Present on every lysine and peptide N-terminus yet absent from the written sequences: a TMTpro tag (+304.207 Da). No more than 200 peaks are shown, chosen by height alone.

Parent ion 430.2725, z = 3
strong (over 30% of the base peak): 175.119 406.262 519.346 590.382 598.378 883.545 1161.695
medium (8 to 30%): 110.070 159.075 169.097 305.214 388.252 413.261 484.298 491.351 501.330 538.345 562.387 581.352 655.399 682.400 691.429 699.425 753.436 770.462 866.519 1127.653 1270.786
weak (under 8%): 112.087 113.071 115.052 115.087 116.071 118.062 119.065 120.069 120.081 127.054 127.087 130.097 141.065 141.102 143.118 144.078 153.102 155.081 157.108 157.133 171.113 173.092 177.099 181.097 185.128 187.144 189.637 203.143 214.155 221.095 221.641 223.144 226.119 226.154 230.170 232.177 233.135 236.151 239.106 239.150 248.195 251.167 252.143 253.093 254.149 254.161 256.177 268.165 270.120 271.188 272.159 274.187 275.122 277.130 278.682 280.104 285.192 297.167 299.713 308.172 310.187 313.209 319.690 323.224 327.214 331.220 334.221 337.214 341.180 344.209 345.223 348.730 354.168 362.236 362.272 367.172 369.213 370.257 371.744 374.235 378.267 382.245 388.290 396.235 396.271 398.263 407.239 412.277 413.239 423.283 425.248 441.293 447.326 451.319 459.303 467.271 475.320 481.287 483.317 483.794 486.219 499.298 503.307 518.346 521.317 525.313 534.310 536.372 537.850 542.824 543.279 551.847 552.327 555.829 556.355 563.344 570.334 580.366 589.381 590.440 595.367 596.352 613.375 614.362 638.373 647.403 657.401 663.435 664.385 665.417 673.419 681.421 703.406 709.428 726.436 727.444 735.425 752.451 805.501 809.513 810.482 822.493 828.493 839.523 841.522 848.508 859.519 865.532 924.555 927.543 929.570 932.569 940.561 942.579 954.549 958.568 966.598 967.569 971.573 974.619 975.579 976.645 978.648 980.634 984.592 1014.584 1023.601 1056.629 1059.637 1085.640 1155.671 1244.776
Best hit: TLATPAVRR [firm, 99%]
Mods: only the fixed ones; Chemical formula: C50[13C]7H102N16[15N]2O15; Explained intensity: 59%; Backbone bonds with an ion: 8 of 8; Source protein: Lipoamide acyltransferase component of branched-chain alpha-keto acid dehydrogenase complex, mitochondrial (Dbt, P53395); Protein positions: 171-179; Organism: Mus musculus; Precursor neutral mass: 1287.796 Da; Order not shown by the fragments: none
Annotated peaks: 175.119 is y1 +R; 331.220 is y2 +R; 501.330 is y4 +AV; 251.167 is y4^2; 598.378 is y5 +P; 699.425 is y6 +T; 770.462 is y7 +A; 883.545 is y8 +L; 406.262 is b1 +T; 519.346 is b2 +L; 590.382 is b3 +A; 691.429 is b4 +T; 859.519 is b6 +PA; 157.108 is y1-H2O; 313.209 is y2-H2O; 412.277 is y3-H2O; 413.261 is y3-NH3; 483.317 is y4-H2O; 484.298 is y4-NH3; 581.352 is y5-NH3; 681.421 is y6-H2O; 682.400 is y6-NH3; 752.451 is y7-H2O; 753.436 is y7-NH3; 865.532 is y8-H2O; 866.519 is y8-NH3; 673.419 is b4-H2O; 378.267 is a1; 491.351 is a2; 562.387 is a3; 663.435 is a4; 141.102 is internal-PA-CO; 143.118 is internal-AV-CO; 155.081 is internal-AT-H2O; 157.133 is internal-LA-CO; 169.097 is internal-PA; 171.113 is internal-AV; 173.092 is internal-AT; 185.128 is internal-LA; 256.177 is internal-VR; 268.165 is internal-PAV; 327.214 is internal-AVR; 341.180 is internal-ATPA; 369.213 is internal-TPAV; 112.087 is imm R-NH3; 305.214 is intact tag

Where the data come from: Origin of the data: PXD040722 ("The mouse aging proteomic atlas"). This sample is of Mus musculus origin. Experimental condition: strain: C57BL/6J; genotype: wild type; mixed in run: ages 6, 15, 24 and 30 months. The peptides come from proteins digested with trypsin. The mass spectrometer was Orbitrap Fusion Lumos.